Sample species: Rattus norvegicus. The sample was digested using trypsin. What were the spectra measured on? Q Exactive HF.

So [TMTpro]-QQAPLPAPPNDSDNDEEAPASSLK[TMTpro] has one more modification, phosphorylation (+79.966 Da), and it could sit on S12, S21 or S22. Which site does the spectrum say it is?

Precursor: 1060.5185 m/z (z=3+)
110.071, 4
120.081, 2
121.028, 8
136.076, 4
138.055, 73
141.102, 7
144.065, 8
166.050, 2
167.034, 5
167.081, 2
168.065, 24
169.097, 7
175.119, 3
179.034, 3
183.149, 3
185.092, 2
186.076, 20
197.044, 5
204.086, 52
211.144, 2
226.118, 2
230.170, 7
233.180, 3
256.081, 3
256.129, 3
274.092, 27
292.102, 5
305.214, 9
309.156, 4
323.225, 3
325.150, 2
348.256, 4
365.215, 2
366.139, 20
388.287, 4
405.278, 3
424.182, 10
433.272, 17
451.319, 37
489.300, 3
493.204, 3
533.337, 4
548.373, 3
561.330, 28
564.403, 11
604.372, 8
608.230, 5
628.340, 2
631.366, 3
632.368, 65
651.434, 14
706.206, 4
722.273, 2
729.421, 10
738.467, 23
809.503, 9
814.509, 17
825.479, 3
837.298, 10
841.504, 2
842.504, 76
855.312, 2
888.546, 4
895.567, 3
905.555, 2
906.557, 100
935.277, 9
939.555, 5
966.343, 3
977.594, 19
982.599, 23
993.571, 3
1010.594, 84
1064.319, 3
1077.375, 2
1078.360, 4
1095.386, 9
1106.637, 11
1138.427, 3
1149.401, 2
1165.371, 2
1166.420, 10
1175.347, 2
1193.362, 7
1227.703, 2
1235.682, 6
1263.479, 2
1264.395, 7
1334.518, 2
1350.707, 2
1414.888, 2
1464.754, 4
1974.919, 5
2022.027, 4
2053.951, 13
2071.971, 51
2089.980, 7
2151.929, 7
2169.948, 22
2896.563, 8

Supporting ion data: y4 at 738.467, y6 at 906.557 and y7 at 977.594. Fit: S12, not S21. ion(s): y4 at 738.467, y6 at 906.557 and y7 at 977.594 | fits: S12 | does not fit: S22. The modified residue is S12: [TMTpro]-QQAPLPAPPNDS[Phospho]DNDEEAPASSLK[TMTpro].

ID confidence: 0.99
Annotated peaks: 141.102 internal-AP-CO | 169.097 internal-AP | 183.149 internal-PL-CO | 211.144 internal-PL | 256.129 internal-PAS | 305.214 intact tag | 309.156 internal-PPN | 405.278 a1 | 424.182 internal-PPND | 433.272 b1 | 451.319 y1 | 489.300 y7++ | 533.337 a2 | 561.330 b2 | 564.403 y2 | 604.372 a3 | 632.368 b3 | 651.434 y3 | 706.206 internal-PPNDS[Phospho]D | 729.421 b4 | 738.467 y4 | 809.503 y5 | 814.509 a5 | 825.479 b5-NH3 | 842.504 b5 | 888.546 y6-H2O | 906.557 y6 | 939.555 b6 | 977.594 y7 | 982.599 a7 | 993.571 b7-NH3 | 1010.594 b7 | 1106.637 y8 | 1235.682 y9 | 1350.707 y10 | 1464.754 y11 | 1974.919 y16-H3PO4 | 2071.971 y17-H3PO4 | 2151.929 y17-H2O | 2169.948 y17